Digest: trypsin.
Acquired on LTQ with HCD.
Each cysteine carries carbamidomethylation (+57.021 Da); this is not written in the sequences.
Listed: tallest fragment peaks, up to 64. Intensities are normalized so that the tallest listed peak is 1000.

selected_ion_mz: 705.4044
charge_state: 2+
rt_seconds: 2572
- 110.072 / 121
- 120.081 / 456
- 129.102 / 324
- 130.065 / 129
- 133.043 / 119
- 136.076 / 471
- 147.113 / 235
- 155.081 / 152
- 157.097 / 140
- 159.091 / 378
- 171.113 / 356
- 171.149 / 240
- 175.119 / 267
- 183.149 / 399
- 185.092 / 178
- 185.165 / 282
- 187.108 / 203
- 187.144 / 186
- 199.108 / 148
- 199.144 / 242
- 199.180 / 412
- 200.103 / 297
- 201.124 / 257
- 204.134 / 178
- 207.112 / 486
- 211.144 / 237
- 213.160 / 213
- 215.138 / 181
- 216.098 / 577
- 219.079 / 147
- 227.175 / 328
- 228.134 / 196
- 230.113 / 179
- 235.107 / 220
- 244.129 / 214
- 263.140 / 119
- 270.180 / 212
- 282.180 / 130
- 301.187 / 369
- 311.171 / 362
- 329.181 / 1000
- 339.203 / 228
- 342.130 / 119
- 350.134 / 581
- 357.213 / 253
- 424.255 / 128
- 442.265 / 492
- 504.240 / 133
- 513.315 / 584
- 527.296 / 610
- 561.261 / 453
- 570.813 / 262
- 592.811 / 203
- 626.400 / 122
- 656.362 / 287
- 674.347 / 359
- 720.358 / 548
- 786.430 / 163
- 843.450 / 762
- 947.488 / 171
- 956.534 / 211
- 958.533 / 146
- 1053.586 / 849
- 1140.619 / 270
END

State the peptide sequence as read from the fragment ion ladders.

The 2+ precursor at m/z 705.4044 corresponds to a neutral mass of 1408.794 Da.

y series, read from the C-terminus, starting from water plus a proton (19.018):
y1 175.119: +156.101 = R
y ion 513.315: +338.196 = residues not identified by this step
y ion 626.400: +113.085 = L/I
y ion 786.430: +160.030 = C(+57.02)
y ion 843.450: +57.020 = G
y ion 956.534: +113.084 = L/I
y ion 1053.586: +97.052 = P
y ion 1140.619: +87.033 = S
The gap from the last y ion to the whole peptide (MH+) is 269.18, which corresponds to maybe L/I + R; order not shown

b series from the N-terminal end, starting value H+ (1.007):
b2 171.113: +170.106 = maybe A + V, or G + L/I; order not shown
b3 270.180: +99.067 = V
b4 357.213: +87.033 = S

So far the sequence reads [170.106 Da]VSPLGCL[338.196 Da]R, with masses in place of the unread parts. L is written for L/I.

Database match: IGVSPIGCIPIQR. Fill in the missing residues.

IG accounts for the 170.106 gap (calc. 170.106).
PIQ accounts for the 338.196 gap (calc. 338.195).
Peptide mass: 1408.786 Da (calculated).

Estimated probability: 0.99
Assignments:
1053.586: y9
843.450: y7
527.296: y9^2
513.315: y4
171.113: b2
1140.619: y10
175.119: y1
570.813: y10^2
357.213: b4
339.203: b4-H2O
244.129: internal GVS
270.180: b3
956.534: y8
786.430: y6
626.400: y5
133.043: Imm-C(cam)